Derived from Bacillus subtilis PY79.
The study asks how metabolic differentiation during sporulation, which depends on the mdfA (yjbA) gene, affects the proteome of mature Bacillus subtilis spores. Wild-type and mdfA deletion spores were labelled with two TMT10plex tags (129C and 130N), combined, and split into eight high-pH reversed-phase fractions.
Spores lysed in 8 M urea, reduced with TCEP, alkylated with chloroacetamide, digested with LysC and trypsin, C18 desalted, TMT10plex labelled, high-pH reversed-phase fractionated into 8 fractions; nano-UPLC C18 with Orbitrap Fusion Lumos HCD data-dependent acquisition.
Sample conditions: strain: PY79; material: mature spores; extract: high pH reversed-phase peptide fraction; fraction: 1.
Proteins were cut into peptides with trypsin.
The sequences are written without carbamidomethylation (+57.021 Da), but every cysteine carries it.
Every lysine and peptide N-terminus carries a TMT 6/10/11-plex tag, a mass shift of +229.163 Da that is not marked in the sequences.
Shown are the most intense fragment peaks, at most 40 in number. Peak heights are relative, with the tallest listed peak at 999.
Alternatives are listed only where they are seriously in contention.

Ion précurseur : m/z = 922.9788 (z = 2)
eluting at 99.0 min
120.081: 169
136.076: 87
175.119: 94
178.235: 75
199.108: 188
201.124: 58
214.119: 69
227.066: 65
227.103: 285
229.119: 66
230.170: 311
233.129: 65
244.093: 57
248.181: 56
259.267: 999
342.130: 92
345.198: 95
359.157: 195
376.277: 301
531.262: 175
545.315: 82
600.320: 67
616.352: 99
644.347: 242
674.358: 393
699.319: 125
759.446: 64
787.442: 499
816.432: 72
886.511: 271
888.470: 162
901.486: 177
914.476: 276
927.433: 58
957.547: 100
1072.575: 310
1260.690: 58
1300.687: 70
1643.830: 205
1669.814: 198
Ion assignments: 359.157 -> y3 +PEN | 545.315 -> b3 +SVE | 674.358 -> b4 +E | 787.442 -> b5 +L | 886.511 -> b6 +V | 957.547 -> b7 +A | 1072.575 -> b8 +D | 1300.687 -> b10 +LD | 244.093 -> y2-H2O | 342.130 -> y3-NH3 | 759.446 -> a5 | 230.170 -> cleaved tag
Peptide: SVEELVADLDSVPEN 0.90
Modified residues: only the fixed ones
Molecular formula: C76[13C]4H130N17[15N]O31
Theoretical neutral mass: 1843.9254 Da
Precursor mass error: +9.6 ppm
Bond coverage: 8 of 14
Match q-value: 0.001
Protein's organism: Bacillus subtilis
Neutral mass: 1843.943 Da
Termini: one end was not made by the enzyme